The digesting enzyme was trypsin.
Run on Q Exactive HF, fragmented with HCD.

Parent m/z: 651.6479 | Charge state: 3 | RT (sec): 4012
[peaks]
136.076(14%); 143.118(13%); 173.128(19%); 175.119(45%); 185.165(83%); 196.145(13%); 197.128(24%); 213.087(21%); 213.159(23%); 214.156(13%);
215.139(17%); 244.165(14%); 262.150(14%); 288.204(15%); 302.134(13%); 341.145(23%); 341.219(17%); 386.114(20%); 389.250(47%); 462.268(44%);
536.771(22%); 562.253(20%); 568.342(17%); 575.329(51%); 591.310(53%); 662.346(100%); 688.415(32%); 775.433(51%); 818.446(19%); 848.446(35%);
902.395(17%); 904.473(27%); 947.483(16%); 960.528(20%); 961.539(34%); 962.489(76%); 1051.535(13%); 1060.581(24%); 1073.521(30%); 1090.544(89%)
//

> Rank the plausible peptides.
LTAEM(+15.99)PDQFEIAETVSR
Confidence: secure, 99%

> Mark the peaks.
| m/z | ion |
|---|---|
| 175.119 | y1 |
| 197.128 | b2-H2O |
| 215.139 | b2 |
| 262.150 | y2 |
| 302.134 | int(TAE) |
| 341.145 | int(PDQ) |
| 462.268 | y4 |
| 562.253 | b5 |
| 591.310 | y5 |
| 662.346 | y6 |
| 775.433 | y7 |
| 902.395 | b8 |
| 904.473 | y8 |
| 1051.535 | y9 |
Another precursor seems to contribute: LVQNC(+57.02)LWTLR/2 at m/z 651.85, with b2 213.159, y2 288.204, b3 341.219, y3 389.250, y4 575.329, y5 688.415, y6 848.446, y7 962.489, y8 1090.544